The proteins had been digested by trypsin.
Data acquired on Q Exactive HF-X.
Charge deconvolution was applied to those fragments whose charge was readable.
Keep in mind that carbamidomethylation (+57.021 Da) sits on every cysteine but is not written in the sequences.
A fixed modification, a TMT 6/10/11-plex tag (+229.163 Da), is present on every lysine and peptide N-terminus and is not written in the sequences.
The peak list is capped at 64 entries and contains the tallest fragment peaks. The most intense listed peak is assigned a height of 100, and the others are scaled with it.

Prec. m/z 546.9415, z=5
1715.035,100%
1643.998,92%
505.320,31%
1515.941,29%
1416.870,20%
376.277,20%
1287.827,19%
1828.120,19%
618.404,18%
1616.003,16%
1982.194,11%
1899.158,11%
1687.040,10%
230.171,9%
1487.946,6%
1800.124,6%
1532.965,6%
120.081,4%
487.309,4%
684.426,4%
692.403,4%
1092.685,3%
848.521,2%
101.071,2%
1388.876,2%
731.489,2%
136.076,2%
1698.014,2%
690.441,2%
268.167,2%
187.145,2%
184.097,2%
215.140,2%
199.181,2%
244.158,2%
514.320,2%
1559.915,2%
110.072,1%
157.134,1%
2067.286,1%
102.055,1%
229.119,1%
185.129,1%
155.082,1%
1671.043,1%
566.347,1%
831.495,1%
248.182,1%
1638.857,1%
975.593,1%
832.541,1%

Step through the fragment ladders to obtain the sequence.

The precursor has m/z 546.9415 and charge 5+, which gives a neutral mass of 2729.671 Da.

Starting from water plus a proton (19.018), the y series reads from the C-terminus:
y1 376.277: +357.259 = K(+229.16)
y2 505.320: +129.043 = E
y3 618.404: +113.084 = L/I
y4 731.489: +113.085 = L/I
y5 832.541: +101.052 = T
How far from the last y ion to MH+? 1898.14 = residues left unassigned

b series, read from the N-terminus, beginning at a proton (1.007):
b? 1287.827: +1286.820 = residues left unassigned
b? 1416.870: +129.043 = E
b? 1515.941: +99.071 = V
b? 1643.998: +128.057 = Q
b? 1715.035: +71.037 = A
b? 1828.120: +113.085 = L/I
b? 1899.158: +71.038 = A

Reading, N- to C-terminus: <1286.820>EVQALATLLEK (unresolved stretches are given as masses). Read L as L or I.

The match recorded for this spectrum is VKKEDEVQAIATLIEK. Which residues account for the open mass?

1286.820 Da is [+229.1629]-VK[+229.1629]K[+229.1629]ED, whose residues add up to 1286.817.
Peptide mass: 2729.671 Da (calculated).

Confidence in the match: firm
Fragment annotation:
* 1715.035 = b9+
* 1643.998 = b8+
* 505.320 = y2+
* 1515.941 = b7+
* 1416.870 = b6+
* 376.277 = y1+
* 1287.827 = b5+
* 1828.120 = b10+
* 618.404 = y3+
* 1616.003 = a8+
* 1982.194 = b12-H2O+
* 1899.158 = b11+
* 1687.040 = a9+
* 230.171 = whole tag
* 1487.946 = a7+
* 1800.124 = a10+
* 487.309 = y2-H2O+
* 101.071 = imm Q
* 1388.876 = a6+
* 731.489 = y4+
* 1698.014 = b9-NH3+
* 187.145 = internal TL-CO
* 215.140 = internal TL
* 244.158 = y2-H2O++
* 157.134 = internal AI-CO
* 102.055 = imm E
* 229.119 = internal EV
* 185.129 = internal AI
* 832.541 = y5+